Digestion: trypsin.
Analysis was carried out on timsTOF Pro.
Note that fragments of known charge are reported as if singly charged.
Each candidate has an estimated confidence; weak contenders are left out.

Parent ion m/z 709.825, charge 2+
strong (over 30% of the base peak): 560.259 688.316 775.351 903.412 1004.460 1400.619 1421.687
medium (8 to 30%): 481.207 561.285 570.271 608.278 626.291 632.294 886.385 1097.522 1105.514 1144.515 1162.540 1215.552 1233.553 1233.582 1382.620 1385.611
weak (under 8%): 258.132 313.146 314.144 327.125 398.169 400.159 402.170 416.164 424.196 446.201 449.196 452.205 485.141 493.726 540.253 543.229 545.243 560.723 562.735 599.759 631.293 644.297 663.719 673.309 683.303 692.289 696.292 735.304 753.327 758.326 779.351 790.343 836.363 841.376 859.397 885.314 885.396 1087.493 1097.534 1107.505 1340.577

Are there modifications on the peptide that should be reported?
Yes, this peptide has carbamidomethylation on C12.

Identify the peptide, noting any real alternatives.
GQAGTTQSGAPC[+57.0215]QR
Reliability: 99%

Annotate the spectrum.
y4 = 560.259 | y5 = 631.293 | y6 = 688.316 | y7 = 775.351 | y8 = 903.412 | y8 2+ = 452.205 | y9 = 1004.460 | y10 = 1105.514 | y11 = 1162.540 | y12 = 1233.553 | b4 = 314.144 | b7 = 644.297 | b10 = 859.397 | y4-NH3 = 543.229 | y7-NH3 = 758.326 | y8-H2O = 885.396 | y8-NH3 = 886.385 | y9-H2O 2+ = 493.726 | y10-H2O = 1087.493 | y11-H2O = 1144.515 | y12-H2O = 1215.552 | y12-H2O 2+ = 608.278 | b5-NH3 = 398.169 | b7-H2O = 626.291 | b10-H2O = 841.376

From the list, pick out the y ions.
y4, y5, y6, y7, y8, y9, y10, y11 and y12.

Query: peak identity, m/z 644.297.
The ion b7 gives the peak at m/z 644.297; it corresponds to the first 7 residues (GQAGTTQ), charge 1+.

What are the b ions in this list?
b4, b7 and b10.